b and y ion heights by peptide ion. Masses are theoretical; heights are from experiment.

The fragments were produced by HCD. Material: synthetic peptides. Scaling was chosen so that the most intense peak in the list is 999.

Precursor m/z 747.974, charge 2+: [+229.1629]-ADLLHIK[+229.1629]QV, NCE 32
301.207 230 b(1)
416.234 909 b(2)
483.819 70 y(6)++
529.318 529 b(3)
597.874 80 y(8)++
603.403 779 y(3)
625.405 999 b(7)++
642.402 779 b(4)
689.435 789 b(8)++
716.487 460 y(4)
779.461 619 b(5)
853.546 689 y(5)
892.545 350 b(6)
966.630 290 y(6)
1079.714 460 y(7)
1194.741 120 y(8)

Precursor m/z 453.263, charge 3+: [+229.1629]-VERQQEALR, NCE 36
175.119 999 y(1)
288.203 100 y(2)
307.695 160 b(3)++
329.239 200 b(1)
359.240 300 y(3)
371.724 70 b(4)++
435.753 80 b(5)++
450.754 150 y(7)++
458.281 220 b(2)
488.283 330 y(4)
500.275 509 b(6)++
515.275 120 y(8)++
535.793 440 b(7)++
592.335 210 b(8)++
614.382 70 b(3)
616.341 220 y(5)
744.400 150 y(6)
999.542 60 b(6)
1070.579 40 b(7)

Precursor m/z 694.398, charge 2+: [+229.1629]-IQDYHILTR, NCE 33
175.119 619 y(1)
276.167 100 y(2)
343.254 959 b(1)
389.251 100 y(3)
443.735 749 b(5)++
471.313 150 b(2)
500.277 310 b(6)++
502.335 90 y(4)
556.819 160 b(7)++
586.340 999 b(3)
607.343 100 b(8)++
639.394 100 y(5)
749.403 410 b(4)
802.457 959 y(6)
886.462 310 b(5)
917.484 160 y(7)
999.546 150 b(6)
1045.542 390 y(8)
1112.630 90 b(7)

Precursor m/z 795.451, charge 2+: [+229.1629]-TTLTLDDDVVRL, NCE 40
132.102 10 y(1)
288.203 170 y(2)
331.218 500 b(1)
387.271 120 y(3)
432.266 490 b(2)
486.340 999 y(4)
545.350 450 b(3)
601.367 659 y(5)
646.397 529 b(4)
716.394 529 y(6)
729.904 90 b(11)++
759.481 170 b(5)
831.421 130 y(7)
874.508 260 b(6)
944.505 70 y(8)
989.535 170 b(7)
1045.552 170 y(9)
1104.562 659 b(8)
1158.636 70 y(10)
1203.631 100 b(9)
1259.684 110 y(11)
1302.699 50 b(10)

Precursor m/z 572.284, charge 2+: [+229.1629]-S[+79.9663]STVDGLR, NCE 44
175.119 569 y(1)
288.203 20 y(2)
345.224 999 y(3)
397.169 30 b(1)
460.251 30 y(4)
559.320 20 y(5)
660.367 20 y(6)
747.400 30 y(7)
799.344 10 b(5)

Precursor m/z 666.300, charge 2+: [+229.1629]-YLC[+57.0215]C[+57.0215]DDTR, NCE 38
175.119 110 y(1)
276.167 999 y(2)
391.194 80 y(3)
393.234 140 b(1)
506.318 70 b(2)
826.282 10 y(6)
939.366 20 y(7)
941.406 50 b(5)
1056.433 130 b(6)

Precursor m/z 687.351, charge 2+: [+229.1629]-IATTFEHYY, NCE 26
343.254 20 b(1)
345.145 70 y(2)
482.203 90 y(3)
515.282 999 b(7)++
596.814 490 b(8)++
611.246 20 y(4)
616.387 40 b(4)
763.455 80 b(5)
892.498 509 b(6)
1029.557 100 b(7)
1031.447 10 y(8)

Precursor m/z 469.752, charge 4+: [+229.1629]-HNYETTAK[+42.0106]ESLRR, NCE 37
175.119 280 y(1)
184.118 170 b(1)++
241.140 579 b(2)++
266.172 90 y(4)++
322.671 200 b(3)++
330.693 30 y(5)++
367.229 729 b(1)
387.193 140 b(4)++
415.746 140 y(6)++
444.304 20 y(3)
451.264 310 y(7)++
481.272 639 b(2)
501.788 440 y(8)++
552.312 999 y(9)++
616.833 480 y(10)++
644.335 150 b(3)
660.379 30 y(5)
698.365 90 y(11)++
773.378 50 b(4)
901.521 30 y(7)

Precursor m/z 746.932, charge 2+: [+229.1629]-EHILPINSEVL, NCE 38
132.102 20 y(1)
231.170 70 y(2)
359.213 80 b(1)
410.250 190 b(5)++
466.792 90 b(6)++
496.272 450 b(2)
523.813 120 b(7)++
567.329 100 b(8)++
567.830 40 y(10)++
609.356 599 b(3)
631.851 20 b(9)++
722.440 999 b(4)
819.493 20 b(5)
932.577 60 b(6)
1046.620 20 b(7)
1262.694 20 b(9)